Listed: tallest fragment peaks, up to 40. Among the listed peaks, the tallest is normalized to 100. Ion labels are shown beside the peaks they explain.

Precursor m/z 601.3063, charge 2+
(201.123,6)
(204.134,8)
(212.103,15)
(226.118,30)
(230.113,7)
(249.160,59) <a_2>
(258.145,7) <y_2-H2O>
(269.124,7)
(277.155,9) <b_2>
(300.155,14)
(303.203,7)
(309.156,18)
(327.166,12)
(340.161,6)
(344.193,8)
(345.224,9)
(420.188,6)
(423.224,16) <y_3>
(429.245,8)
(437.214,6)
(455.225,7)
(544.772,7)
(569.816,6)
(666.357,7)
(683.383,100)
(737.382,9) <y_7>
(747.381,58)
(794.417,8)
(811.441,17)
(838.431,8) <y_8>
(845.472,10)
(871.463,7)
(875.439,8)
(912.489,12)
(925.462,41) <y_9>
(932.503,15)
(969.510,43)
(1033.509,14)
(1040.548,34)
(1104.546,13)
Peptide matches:
  YLSTSGGIFEK - fairly confident, 90%
Theoretical neutral mass: 1200.6027 Da; Error: -3.8 ppm; Explained intensity: 22%; Backbone bonds with an ion: 4 of 10; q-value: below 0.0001; From protein: Carboxyl-terminal protease (ctpA-1, Q8KD83); Residues: 263-273; Measured neutral mass: 1200.598 Da

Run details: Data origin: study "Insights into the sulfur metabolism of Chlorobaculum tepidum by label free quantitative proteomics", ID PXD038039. The sample was taken from Chlorobaculum tepidum TLS. Sample conditions: material: whole cell lysate; time: 20 hours post incubation. The digestion used trypsin. The peptide ions were fragmented by HCD.